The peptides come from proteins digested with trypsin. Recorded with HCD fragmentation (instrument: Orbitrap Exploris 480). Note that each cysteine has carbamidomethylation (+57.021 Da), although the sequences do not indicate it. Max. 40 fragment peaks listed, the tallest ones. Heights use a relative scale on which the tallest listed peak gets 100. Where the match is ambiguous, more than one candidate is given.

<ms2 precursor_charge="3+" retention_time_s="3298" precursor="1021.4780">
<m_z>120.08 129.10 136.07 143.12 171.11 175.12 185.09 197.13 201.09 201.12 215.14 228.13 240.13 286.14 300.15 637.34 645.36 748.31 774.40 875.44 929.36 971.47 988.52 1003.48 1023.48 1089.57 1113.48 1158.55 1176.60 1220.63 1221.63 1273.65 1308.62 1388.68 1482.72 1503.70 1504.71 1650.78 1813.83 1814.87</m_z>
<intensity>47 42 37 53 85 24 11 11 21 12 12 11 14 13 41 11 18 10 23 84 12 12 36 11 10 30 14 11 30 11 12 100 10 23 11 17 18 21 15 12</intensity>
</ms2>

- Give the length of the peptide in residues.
  26 amino acid residues.

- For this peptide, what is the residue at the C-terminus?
  Residue: arginine (R).

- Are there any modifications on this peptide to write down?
  No, nothing to report.

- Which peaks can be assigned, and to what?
  175.12 → y1+ +R
645.36 → y5+
774.40 → y6+ +E
875.44 → y7+ +T
988.52 → y8+ +I
1089.57 → y9+ +T
1176.60 → y10+ +S
1273.65 → y11+ +P
637.34 → y11++
1388.68 → y12+ +D
1503.70 → y13+ +D
1650.78 → y14+ +F
1813.83 → y15+ +Y
971.47 → y16++ +K
171.11 → b2+ +VA
300.15 → b3+ +E
748.31 → b7+
143.12 → a2+
185.09 → internal PS
197.13 → internal TI-H2O
201.09 → internal AE
215.14 → internal TI
286.14 → internal PST
120.08 → immonium F
136.07 → immonium Y
1504.71 → y13+ 13C

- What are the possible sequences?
  * VAEFDDALMEKYFDDPSTITEEEVLR (99%)

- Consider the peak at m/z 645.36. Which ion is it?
  The ion y5+ gives the peak at m/z 645.36; it corresponds to the last 5 residues (EEVLR), charge 1+.

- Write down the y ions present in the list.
  y1, y5, y6, y7, y8, y9, y10, y11, y12, y13, y14, y15 and y16.